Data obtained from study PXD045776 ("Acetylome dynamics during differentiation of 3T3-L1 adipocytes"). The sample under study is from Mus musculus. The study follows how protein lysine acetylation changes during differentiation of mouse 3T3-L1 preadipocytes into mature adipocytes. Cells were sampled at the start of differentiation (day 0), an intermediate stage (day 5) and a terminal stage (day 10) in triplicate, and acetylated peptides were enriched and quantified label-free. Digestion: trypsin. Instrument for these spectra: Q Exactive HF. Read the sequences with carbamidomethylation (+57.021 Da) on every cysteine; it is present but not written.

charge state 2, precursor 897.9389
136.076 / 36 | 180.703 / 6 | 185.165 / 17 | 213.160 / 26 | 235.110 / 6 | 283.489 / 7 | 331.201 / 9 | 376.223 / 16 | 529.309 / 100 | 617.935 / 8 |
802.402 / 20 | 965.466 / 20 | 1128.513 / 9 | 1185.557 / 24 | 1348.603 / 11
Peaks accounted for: Imm-Y = 136.076, a2+ = 185.165, b2+ = 213.160, b3+ = 376.223, y4+ = 529.309, y7+ = 802.402, y8+ = 965.466, y9+ = 1128.513, y10+ = 1185.557, y11+ = 1348.603
Sequence: VLYAYGYYTGDPSK[+42.0106]R 99%
Formula: C84H119N19O25 | Monoisotopic mass: 1793.8625 Da | Mass error: +0.4 ppm | Matched intensity: 89% | Bond coverage: 8 of 14 | Source protein: Glutathione S-transferase 3, mitochondrial (Mgst3, Q9CPU4) | Measured neutral mass: 1793.863 Da | Residues whose order the peaks leave open: V1-L2, T9-D11, P12-R15